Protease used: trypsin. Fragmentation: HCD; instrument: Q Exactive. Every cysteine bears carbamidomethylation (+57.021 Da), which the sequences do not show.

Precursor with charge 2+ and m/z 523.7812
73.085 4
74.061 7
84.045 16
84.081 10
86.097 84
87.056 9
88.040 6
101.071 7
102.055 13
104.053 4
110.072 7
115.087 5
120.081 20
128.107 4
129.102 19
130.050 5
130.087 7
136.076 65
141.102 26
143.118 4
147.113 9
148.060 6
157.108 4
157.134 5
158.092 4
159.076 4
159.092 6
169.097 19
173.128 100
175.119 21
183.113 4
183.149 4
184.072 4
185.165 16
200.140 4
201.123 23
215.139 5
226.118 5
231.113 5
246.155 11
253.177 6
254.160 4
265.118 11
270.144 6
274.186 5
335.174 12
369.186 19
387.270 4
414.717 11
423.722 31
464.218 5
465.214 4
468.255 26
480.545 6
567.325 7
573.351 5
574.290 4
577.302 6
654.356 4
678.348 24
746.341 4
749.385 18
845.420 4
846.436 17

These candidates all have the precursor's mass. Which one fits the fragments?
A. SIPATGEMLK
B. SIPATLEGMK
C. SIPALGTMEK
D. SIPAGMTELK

Pick B, SIPATLEGMK. Matched fragment ions of the b and y series: 7 for A, 9 for B, 6 for C and 6 for D.

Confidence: 0.99
Ion assignments: Imm-T (74.061), Imm-E-H2O (84.045), Imm-K-NH3 (84.081), Imm-L/I (86.097), Imm-E (102.055), Imm-M (104.053), y(1)-H2O (129.102), y(1)-NH3 (130.087), int PA-CO (141.102), y(1) (147.113), int PA (169.097), a(2) (173.128), b(2)-H2O (183.113), b(2) (201.123), int TL (215.139), int PAT (270.144), y(3) (335.174), y(8)-H2O²⁺ (414.717), y(8)²⁺ (423.722), y(4) (464.218), y(5) (577.302), y(6) (678.348), y(7) (749.385), y(8) (846.436)